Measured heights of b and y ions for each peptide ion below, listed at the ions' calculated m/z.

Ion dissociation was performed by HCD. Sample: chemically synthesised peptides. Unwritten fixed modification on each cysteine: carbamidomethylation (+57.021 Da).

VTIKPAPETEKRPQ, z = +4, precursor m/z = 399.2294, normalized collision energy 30
147.076(0.07) = y1
201.123(0.06) = b2
244.129(0.08) = y2
264.666(0.02) = y4++
379.711(0.10) = y6++
384.872(0.03) = y10+++
400.230(0.05) = y3
427.570(0.13) = y11+++
444.233(0.05) = y7++
492.759(1.00) = y8++
498.947(0.18) = y13+++
528.278(0.14) = y9++
528.325(0.04) = y4
533.793(0.05) = b10++
576.804(0.69) = y10++
640.852(0.42) = y11++
657.368(0.06) = y5
758.416(0.14) = y6
887.458(0.06) = y7
984.511(0.17) = y8
1055.548(0.03) = y9
1152.601(0.02) = y10

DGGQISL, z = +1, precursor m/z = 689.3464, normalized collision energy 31
173.056(0.12) = b2
219.134(0.13) = y2
230.077(0.12) = b3
358.136(1.00) = b4
471.220(0.27) = b5
558.252(0.08) = b6

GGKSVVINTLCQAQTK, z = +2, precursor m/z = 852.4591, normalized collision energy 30
147.113(0.08) = y1
243.145(0.22) = b3
248.160(0.16) = y2
330.177(0.22) = b4
376.219(0.11) = y3
429.246(0.49) = b5
447.256(0.16) = y4
528.314(0.54) = b6
575.315(0.11) = y5
641.398(0.32) = b7
735.345(0.32) = y6
755.441(0.08) = b8
795.438(0.08) = y14++
848.429(0.19) = y7
856.489(0.05) = b9
949.477(0.30) = y8
969.573(0.08) = b10
1063.520(0.89) = y9
1176.604(1.00) = y10
1257.662(0.08) = b12
1275.673(0.78) = y11
1328.699(0.05) = b13
1374.741(0.16) = y12
1461.773(0.24) = y13

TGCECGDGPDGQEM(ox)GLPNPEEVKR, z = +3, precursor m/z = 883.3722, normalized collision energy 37
159.076(0.05) = b2
175.119(0.18) = y1
303.214(0.06) = y2
319.107(0.11) = b3
379.214(0.05) = y6++
402.282(0.10) = y3
448.150(0.05) = b4
484.762(0.03) = y8++
531.325(0.12) = y4
608.180(0.02) = b5
660.367(0.05) = y5
665.202(0.02) = b6
757.420(0.43) = y6
780.229(0.05) = b7
837.250(0.02) = b8
871.463(0.09) = y7
968.516(1.00) = y8
1049.330(0.02) = b10
1081.600(0.04) = y9
1138.621(0.14) = y10
1285.657(0.01) = y11

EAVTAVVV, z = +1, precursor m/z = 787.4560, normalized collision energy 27
201.087(0.03) = b2
300.155(0.06) = b3
401.203(0.08) = b4
472.240(0.54) = b5
488.308(0.07) = y5
571.309(1.00) = b6
670.377(0.39) = b7

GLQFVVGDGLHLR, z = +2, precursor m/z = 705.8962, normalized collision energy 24
171.113(0.12) = b2
175.119(0.06) = y1
288.203(0.09) = y2
299.171(0.44) = b3
425.262(0.12) = y3
446.240(0.32) = b4
545.308(0.41) = b5
556.814(0.09) = y10++
595.367(0.21) = y5
620.844(0.21) = y11++
644.377(0.21) = b6
701.398(0.03) = b7
710.394(0.12) = y6
767.416(0.88) = y7
816.425(0.03) = b8
866.484(1.00) = y8
965.553(0.41) = y9
1112.621(0.47) = y10
1236.674(0.03) = b12

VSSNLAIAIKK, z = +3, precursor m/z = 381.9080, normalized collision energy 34
147.113(0.32) = y1
187.108(0.27) = b2
230.168(0.02) = y4++
275.208(1.00) = y2
286.710(0.04) = y5++
378.771(0.02) = y7++
388.183(0.21) = b4
388.292(0.40) = y3
435.792(0.02) = y8++
459.329(0.95) = y4
479.308(0.03) = y9++
501.267(0.21) = b5
522.824(0.04) = y10++
572.304(0.05) = b6
572.413(0.72) = y5
643.450(0.93) = y6
756.534(0.30) = y7
870.577(0.15) = y8
957.609(0.03) = y9

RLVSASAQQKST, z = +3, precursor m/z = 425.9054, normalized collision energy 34
120.066(0.41) = y1
207.098(0.12) = y2
228.650(0.03) = b4++
270.192(0.31) = b2
296.158(0.05) = y5++
307.685(0.06) = b6++
331.677(0.02) = y6++
335.193(0.49) = y3
343.203(0.02) = b7++
369.261(0.61) = b3
456.293(0.89) = b4
463.251(0.22) = y4
527.330(1.00) = b5
578.825(0.06) = b11++
591.310(0.09) = y5
614.362(0.66) = b6
662.347(0.07) = y6
685.399(0.21) = b7
749.379(0.03) = y7
813.458(0.07) = b8
941.516(0.05) = b9

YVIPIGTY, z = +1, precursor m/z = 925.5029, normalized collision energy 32
182.081(0.10) = y1
263.139(0.30) = b2
283.129(0.05) = y2
340.150(0.09) = y3
376.223(0.05) = b3
453.234(0.04) = y4
473.276(0.08) = b4
550.287(1.00) = y5
663.371(0.13) = y6

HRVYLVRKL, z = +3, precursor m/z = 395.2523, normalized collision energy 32
132.102(0.25) = y1
147.587(0.33) = b2++
197.121(0.13) = b3++
258.187(0.06) = y4++
260.197(0.11) = y2
278.653(0.37) = b4++
294.167(0.47) = b2
314.729(0.05) = y5++
335.195(0.15) = b5++
393.236(0.24) = b3
416.298(0.30) = y3
462.780(0.09) = b7++
515.366(1.00) = y4
523.845(0.30) = y8++
526.827(0.32) = b8++
556.299(0.47) = b4
628.450(0.57) = y5
669.383(0.22) = b5
768.452(0.06) = b6
791.514(0.16) = y6
890.582(0.09) = y7

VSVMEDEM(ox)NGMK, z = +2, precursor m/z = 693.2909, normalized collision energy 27
147.113(0.05) = y1
187.108(0.32) = b2
278.153(0.02) = y2
286.176(0.21) = b3
335.175(0.05) = y3
417.217(0.04) = b4
449.218(0.08) = y4
485.186(0.02) = y8++
546.259(0.02) = b5
550.706(0.25) = y9++
596.253(0.07) = y5
600.241(0.18) = y10++
643.757(0.04) = y11++
661.286(0.07) = b6
725.296(0.16) = y6
840.323(0.49) = y7
969.365(0.97) = y8
1100.406(1.00) = y9
1108.429(0.02) = b10
1199.474(0.25) = y10
1286.506(0.19) = y11

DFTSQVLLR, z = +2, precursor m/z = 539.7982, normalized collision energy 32
175.119(0.23) = y1
263.103(0.37) = b2
288.203(0.15) = y2
314.711(0.02) = y5++
364.150(0.12) = b3
401.287(0.23) = y3
408.751(0.02) = y7++
500.355(0.33) = y4
628.414(0.35) = y5
678.309(0.02) = b6
715.446(0.71) = y6
816.494(1.00) = y7

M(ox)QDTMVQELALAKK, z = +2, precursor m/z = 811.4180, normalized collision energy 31
147.113(0.41) = y1
275.208(0.40) = y2
276.101(0.68) = b2
346.245(0.40) = y3
391.128(0.56) = b3
459.329(0.40) = y4
492.176(0.48) = b4
530.366(0.42) = y5
643.450(0.29) = y6
722.285(0.22) = b6
772.493(0.34) = y7
850.343(0.08) = b7
900.551(1.00) = y8
999.620(0.98) = y9
1130.660(0.66) = y10
1231.708(0.60) = y11
1346.735(0.95) = y12